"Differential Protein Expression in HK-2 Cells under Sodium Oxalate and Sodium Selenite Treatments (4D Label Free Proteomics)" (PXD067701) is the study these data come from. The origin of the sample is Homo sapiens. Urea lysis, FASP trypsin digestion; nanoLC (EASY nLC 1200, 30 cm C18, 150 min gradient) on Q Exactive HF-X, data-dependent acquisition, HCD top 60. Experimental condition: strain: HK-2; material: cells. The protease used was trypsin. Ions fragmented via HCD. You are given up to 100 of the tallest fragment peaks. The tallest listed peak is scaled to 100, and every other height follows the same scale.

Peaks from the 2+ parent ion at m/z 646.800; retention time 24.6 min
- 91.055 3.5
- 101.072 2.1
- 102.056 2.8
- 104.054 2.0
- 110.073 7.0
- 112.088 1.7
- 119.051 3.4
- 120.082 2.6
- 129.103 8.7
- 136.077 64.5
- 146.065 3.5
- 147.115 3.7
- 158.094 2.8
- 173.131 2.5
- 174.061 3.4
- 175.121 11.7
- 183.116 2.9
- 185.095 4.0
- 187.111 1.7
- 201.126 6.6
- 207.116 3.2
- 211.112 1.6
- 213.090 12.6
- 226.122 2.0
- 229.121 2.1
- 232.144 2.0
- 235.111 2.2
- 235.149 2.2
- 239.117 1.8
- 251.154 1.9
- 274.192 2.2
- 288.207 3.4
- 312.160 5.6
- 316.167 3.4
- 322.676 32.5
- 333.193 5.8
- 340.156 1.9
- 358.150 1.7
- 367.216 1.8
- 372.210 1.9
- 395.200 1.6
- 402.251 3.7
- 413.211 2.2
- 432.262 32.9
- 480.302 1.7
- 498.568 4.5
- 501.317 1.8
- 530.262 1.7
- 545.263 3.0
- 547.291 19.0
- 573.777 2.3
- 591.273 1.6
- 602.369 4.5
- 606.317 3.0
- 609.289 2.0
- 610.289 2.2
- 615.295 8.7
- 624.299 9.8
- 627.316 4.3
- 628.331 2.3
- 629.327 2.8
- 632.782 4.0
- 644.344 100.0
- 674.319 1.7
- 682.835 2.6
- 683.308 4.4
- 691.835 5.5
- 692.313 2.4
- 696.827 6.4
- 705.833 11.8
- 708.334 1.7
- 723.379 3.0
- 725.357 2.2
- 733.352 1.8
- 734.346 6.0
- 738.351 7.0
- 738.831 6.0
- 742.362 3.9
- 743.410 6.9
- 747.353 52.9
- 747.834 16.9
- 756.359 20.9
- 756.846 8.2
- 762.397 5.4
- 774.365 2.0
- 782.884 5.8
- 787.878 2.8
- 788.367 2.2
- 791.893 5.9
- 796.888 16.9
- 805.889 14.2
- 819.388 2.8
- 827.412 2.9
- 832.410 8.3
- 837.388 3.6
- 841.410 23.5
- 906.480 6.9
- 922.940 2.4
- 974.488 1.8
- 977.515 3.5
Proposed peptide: (ac)-MDNQC(cam)TVQVR (0.90)
Molecular formula: C50H85N17O19S2; Bonds covered: 7 of 9; Protein match: Protein ENL (MLLT1, Q03111); Residues: 1-10; Organism: Homo sapiens; Order taken from the database: D2-Q4
Fragment matches:
y1	175.121
y6	762.397
y5	602.369
y3	402.251
a1	146.065
b1	174.061
y1-NH3	158.094
y2	274.192
immonium Q	101.072
immonium M	104.054
y4	501.317
immonium R-NH3	112.088
Likely co-fragmented peptide: KTHIQDNHDGTYTVAYVPDVTGR, charge 4, m/z 647.58; its peaks: y2 232.144, y3 333.193, b3 367.216, y4 432.262, b4 480.302, y5 547.291, y6 644.344, y7 743.410, y8 906.480, b8 974.488, y9 977.515